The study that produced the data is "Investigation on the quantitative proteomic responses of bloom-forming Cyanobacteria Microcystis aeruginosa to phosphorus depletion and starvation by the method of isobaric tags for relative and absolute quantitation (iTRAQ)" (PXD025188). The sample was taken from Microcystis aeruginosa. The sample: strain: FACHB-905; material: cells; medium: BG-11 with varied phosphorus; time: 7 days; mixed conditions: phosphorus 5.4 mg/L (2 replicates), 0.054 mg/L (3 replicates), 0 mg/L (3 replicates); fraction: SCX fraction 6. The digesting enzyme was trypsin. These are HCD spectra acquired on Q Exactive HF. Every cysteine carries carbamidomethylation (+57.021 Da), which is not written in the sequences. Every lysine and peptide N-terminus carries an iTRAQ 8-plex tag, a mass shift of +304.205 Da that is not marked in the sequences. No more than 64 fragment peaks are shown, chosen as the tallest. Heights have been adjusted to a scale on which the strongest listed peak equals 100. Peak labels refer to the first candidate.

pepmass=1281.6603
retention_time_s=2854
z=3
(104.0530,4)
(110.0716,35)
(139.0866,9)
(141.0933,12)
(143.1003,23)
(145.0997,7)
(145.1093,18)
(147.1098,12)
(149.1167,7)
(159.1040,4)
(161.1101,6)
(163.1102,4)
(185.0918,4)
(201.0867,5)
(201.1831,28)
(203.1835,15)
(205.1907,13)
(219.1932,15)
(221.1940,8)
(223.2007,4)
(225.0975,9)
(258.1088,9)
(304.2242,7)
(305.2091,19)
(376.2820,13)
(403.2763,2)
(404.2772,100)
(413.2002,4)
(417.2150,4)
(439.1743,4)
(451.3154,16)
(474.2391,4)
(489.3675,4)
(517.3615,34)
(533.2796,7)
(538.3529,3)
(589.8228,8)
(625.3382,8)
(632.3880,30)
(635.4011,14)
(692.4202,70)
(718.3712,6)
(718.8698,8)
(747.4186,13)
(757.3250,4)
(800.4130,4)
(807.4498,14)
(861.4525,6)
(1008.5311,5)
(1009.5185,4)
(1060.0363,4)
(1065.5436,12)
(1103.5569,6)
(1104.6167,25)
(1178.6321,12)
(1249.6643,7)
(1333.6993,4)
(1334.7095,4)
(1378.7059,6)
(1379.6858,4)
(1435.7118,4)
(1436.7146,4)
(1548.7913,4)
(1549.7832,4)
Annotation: 451.3154 [y1 +K], 538.3529 [y2 +S], 635.4011 [y3 +P], 692.4202 [y4 +G], 807.4498 [y5 +D], 1104.6167 [y8 +PTV], 1333.6993 [y10 +TQ], 404.2772 [b1 +V], 517.3615 [b2 +I], 632.3880 [b3 +N(+0.98)], 747.4186 [b4 +D], 861.4525 [b5 +N], 1008.5311 [b6 +F], 1065.5436 [b7 +G], 1178.6321 [b8 +L], 1249.6643 [b9 +A], 1378.7059 [b10 +E], 1435.7118 [b11 +G], 1548.7913 [b12 +L], 1379.6858 [y24-H2O^2], 376.2820 [a1], 489.3675 [a2], 185.0918 [internal-PS], 201.0867 [internal-AE], 225.0975 [internal-HS], 258.1088 [internal-AEG], 413.2002 [internal-PTVD], 104.0530 [imm(M)], 110.0716 [imm(H)], 305.2091 [cleaved tag], 1334.7095 [y10 iso1], 1436.7146 [b11 iso1], 1549.7832 [b12 iso1]
Best match: VIN(+0.98)DNFGLAEGLMTTVHSMTATQPTVDGPSK picked at isotope +2, probability 90%
Elemental formula: C152[13C]14H270N42[15N]2O55S2
Explained intensity: 66%
Cleavages seen: 19 of 30
Protein's organism: Microcystis aeruginosa
Observed mass: 3841.959 Da (M+2 peak)
Residues whose order the peaks leave open: M13-A21, T22-Q23, P24-V26